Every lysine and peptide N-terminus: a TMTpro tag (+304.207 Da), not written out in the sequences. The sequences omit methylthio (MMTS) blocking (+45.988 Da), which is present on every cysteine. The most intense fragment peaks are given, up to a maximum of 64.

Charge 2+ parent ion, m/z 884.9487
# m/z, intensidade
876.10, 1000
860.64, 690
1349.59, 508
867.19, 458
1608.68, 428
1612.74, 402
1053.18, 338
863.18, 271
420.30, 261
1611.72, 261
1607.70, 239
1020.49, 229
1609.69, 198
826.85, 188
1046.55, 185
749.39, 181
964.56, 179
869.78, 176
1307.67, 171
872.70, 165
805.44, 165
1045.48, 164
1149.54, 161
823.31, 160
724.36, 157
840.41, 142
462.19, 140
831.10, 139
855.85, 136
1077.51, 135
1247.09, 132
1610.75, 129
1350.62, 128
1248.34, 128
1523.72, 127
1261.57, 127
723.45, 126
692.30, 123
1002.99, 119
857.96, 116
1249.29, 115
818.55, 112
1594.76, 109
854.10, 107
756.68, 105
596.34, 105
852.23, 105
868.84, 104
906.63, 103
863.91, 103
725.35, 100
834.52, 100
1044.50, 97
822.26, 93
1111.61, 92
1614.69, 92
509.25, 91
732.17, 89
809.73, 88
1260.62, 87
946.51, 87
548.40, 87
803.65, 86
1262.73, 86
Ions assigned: 420.30 (b1), 462.19 (y4), 692.30 (y6), 749.39 (b4), 805.44 (y7), 876.10 (precursor-H2O++), 946.51 (b6-H2O), 964.56 (b6), 1020.49 (y9), 1077.51 (b7), 1149.54 (y10), 1307.67 (b9), 1349.59 (y12), 1350.62 (y12 isotope), 1523.72 (b11), 1594.76 (b12)
Best hit: DSLENTLTESEAR
Estimated confidence: very strong, 99%
PTMs: only the fixed ones | Formula: C66[13C]7H122N18[15N]2O30 | Precursor error: +1.0 ppm | Bond coverage: 8 of 12 | Measured neutral mass: 1767.883 Da | Residues whose order the peaks leave open: S2-L3, N5-T6, T8-E9, S10-E11

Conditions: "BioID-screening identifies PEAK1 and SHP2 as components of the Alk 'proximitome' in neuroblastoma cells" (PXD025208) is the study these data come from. Material from Homo sapiens was analysed. Sample details: strain: neuroblastoma cell line expressing inducible ALK-BirA*; material: cells; extract: streptavidin pull-down of biotinylated proteins. The protease used was trypsin. How were the spectra acquired? On Orbitrap Fusion Lumos, using CID. Fragments were measured at unit resolution, so match them within 0.5 m/z.